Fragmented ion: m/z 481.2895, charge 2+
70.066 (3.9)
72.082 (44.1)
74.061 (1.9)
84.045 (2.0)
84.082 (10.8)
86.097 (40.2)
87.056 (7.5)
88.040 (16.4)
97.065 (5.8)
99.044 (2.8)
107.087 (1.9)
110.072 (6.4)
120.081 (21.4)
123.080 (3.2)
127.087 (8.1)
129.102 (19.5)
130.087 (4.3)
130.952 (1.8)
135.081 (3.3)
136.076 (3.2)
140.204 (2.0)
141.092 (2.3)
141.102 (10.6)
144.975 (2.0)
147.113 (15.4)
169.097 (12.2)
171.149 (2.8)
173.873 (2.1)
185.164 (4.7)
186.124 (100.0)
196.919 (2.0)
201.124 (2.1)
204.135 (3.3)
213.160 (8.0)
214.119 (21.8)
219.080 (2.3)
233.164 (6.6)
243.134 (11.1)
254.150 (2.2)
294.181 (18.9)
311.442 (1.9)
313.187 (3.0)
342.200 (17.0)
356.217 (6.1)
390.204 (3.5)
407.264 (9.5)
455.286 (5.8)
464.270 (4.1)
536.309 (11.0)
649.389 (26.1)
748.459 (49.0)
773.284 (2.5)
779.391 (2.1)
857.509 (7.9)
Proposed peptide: NVVLELFK
How sure: very high, 99%
Monoisotopic mass: 960.5644 Da
Error: +0.0 ppm
Backbone bonds with an ion: 6 of 7
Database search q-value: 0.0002
Stretches of unproven order: N1-V2
Peak annotations:
147.113	y1+
294.181	y2+
407.264	y3+
536.309	y4+
649.389	y5+
748.459	y6+
214.119	b2+
313.187	b3+
129.102	y1-H2O+
130.087	y1-NH3+
87.056	a1+
186.124	a2+
185.164	int. VL-CO
213.160	int. VL
243.134	int. LE
342.200	int. VLE
356.217	int. LEL
390.204	int. ELF
455.286	int. VLEL
72.082	V immonium
84.045	E-H2O immonium
84.082	K-NH3 immonium
86.097	L/I immonium
120.081	F immonium

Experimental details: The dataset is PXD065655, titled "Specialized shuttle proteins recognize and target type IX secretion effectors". Organism(s): Flavobacterium johnsoniae. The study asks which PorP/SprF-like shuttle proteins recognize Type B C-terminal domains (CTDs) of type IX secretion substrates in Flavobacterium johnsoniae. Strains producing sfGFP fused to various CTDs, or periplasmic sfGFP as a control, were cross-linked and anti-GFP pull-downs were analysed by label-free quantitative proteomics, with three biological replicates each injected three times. The sample: strain: CJ1827 (streptomycin-resistant derivative of ATCC 17061); material: cell lysate; medium: Casitone Yeast Extract (CYE); extract: anti-GFP co-immunoprecipitation after DSSO cross-linking. enzyme=trypsin. These spectra were measured on Q Exactive Plus. Charge deconvolution was applied to those fragments whose charge was readable.